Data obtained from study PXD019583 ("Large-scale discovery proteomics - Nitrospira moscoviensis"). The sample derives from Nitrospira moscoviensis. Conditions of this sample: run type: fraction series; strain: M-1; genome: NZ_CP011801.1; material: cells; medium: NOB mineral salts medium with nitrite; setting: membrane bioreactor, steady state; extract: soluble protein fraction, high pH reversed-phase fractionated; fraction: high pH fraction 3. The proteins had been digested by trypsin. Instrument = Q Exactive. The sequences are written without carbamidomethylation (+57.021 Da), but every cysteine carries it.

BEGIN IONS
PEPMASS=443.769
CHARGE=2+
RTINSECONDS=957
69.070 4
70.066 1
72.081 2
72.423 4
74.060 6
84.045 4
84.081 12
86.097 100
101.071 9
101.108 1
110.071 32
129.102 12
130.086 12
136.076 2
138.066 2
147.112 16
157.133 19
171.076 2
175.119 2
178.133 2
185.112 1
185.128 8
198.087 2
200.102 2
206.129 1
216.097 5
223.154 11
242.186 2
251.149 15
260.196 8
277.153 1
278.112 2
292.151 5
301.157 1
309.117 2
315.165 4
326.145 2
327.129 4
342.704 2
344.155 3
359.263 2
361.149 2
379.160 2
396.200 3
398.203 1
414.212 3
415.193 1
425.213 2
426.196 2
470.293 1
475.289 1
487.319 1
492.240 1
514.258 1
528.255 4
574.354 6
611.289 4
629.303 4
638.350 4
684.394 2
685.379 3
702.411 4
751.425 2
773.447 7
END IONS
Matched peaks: 147.112 -> y1+, 260.196 -> y2+, 359.263 -> y3+, 487.319 -> y4+, 574.354 -> y5+, 702.411 -> y6+, 773.447 -> y7+, 185.128 -> b2+, 129.102 -> y1-H2O+, 130.086 -> y1-NH3+, 242.186 -> y2-H2O+, 470.293 -> y4-NH3+, 684.394 -> y6-H2O+, 685.379 -> y6-NH3+, 342.704 -> y6-H2O++, 157.133 -> a2+, 198.087 -> int QS-H2O, 200.102 -> int AQ, 216.097 -> int QS, 315.165 -> int SQV, 326.145 -> int QSQ-H2O, 344.155 -> int QSQ, 415.193 -> int AQSQ, 72.081 -> imm V, 84.045 -> imm Q-NH3, 84.081 -> imm K-NH3, 86.097 -> imm L/I, 101.071 -> imm Q, 101.108 -> imm K
Ranking:
#1 IAQSQVLK (confidence 99%)
Chemical formula: C39H71N11O12
Monoisotopic mass: 885.5284 Da
Share of listed intensity explained: 65%
Cleavages seen: 7 of 7
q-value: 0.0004
From protein: UDP-N-acetylglucosamine 2-epimerase (NITMOv2_3487, A0A0K2GG94)
Position in protein: 184-191
Taxon: Nitrospira moscoviensis
Residues the ladder does not order: none
Likely co-fragmented peptide: HLYNTLK (2+, m/z 444.75): 251.149 -> b2+, 414.212 -> b3+, 475.289 -> y4+, 528.255 -> b4+, 629.303 -> b5+, 638.350 -> y5+